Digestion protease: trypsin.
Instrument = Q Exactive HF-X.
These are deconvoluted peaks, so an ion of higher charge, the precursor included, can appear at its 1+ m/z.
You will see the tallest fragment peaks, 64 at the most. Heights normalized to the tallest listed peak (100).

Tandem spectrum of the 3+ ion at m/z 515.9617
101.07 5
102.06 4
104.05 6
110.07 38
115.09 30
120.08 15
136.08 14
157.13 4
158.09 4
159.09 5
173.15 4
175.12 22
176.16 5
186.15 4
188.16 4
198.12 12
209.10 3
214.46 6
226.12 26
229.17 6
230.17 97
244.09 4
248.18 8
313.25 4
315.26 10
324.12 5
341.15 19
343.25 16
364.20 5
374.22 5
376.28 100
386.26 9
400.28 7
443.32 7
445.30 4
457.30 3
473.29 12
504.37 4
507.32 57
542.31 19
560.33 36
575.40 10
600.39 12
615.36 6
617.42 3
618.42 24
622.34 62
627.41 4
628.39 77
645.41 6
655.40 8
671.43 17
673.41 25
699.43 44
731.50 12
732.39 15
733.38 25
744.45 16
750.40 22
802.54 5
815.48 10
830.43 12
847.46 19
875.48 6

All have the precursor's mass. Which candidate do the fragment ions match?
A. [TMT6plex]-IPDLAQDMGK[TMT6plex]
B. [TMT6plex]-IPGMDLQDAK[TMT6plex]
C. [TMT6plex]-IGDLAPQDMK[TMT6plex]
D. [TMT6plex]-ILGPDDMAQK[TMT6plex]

C, [TMT6plex]-IGDLAPQDMK[TMT6plex].

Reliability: near certain
Ions assigned: 101.07 [Imm-Q] | 104.05 [Imm-M] | 198.12 [int. PQ-28] | 226.12 [int. PQ] | 230.17 [intact tag] | 244.09 [int. QD] | 315.26 [a1] | 341.15 [int. PQD] | 343.25 [b1] | 376.28 [y1] | 400.28 [b2] | 507.32 [y2] | 600.39 [a4] | 622.34 [y3] | 628.39 [b4] | 671.43 [a5] | 699.43 [b5] | 732.39 [y4-18] | 733.38 [y4-17] | 750.40 [y4] | 830.43 [y5-17] | 847.46 [y5]